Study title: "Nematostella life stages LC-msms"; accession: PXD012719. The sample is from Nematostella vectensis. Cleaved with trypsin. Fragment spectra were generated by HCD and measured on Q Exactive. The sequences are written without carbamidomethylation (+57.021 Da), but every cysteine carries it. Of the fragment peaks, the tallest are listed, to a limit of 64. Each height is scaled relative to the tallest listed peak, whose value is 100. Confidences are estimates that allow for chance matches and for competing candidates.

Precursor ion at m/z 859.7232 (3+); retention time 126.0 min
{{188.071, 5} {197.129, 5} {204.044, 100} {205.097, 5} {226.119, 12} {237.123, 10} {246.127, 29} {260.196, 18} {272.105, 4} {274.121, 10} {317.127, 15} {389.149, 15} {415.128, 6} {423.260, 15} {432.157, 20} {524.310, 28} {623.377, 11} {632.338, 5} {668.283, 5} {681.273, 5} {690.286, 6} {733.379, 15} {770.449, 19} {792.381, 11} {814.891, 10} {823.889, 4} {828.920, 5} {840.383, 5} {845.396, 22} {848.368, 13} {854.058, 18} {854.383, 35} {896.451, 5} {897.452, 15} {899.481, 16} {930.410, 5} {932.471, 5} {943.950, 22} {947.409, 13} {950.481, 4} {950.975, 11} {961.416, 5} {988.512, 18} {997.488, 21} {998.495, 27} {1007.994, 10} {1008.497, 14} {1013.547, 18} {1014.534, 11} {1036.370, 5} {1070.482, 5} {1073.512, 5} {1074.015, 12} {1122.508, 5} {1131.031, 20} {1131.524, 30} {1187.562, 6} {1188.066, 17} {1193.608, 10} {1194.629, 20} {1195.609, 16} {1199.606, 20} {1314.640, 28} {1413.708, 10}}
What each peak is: {"y2": 260.20, "y3": 423.26, "y4": 524.31, "y5": 623.38, "y6": 770.45, "y7": 899.48, "y8": 1013.55, "y9": 1199.61, "y10": 1314.64, "y11": 1413.71, "y13²⁺": 828.92, "y15²⁺": 950.48, "y16²⁺": 1007.99, "y17²⁺": 1073.51, "y18²⁺": 1131.03, "y19²⁺": 1187.56, "b1": 204.04, "b2": 317.13, "b3": 432.16, "b8": 1036.37, "y18-NH3²⁺": 1122.51, "b11-NH3²⁺": 681.27, "precursor-NH3³⁺": 854.06, "y16²⁺ 13C": 1008.50, "y17²⁺ 13C": 1074.02, "y18²⁺ 13C": 1131.52}
Call: [Carbamyl]-CIDMDKDDKVDWNEFVTYLK [90%]
Mods: carbamylation on the N-terminus; Theoretical neutral mass: 2576.1563 Da; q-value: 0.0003; From protein: EF-hand domain-containing protein (NEMVEDRAFT_v1g247152, A7SSK5); Species: Nematostella vectensis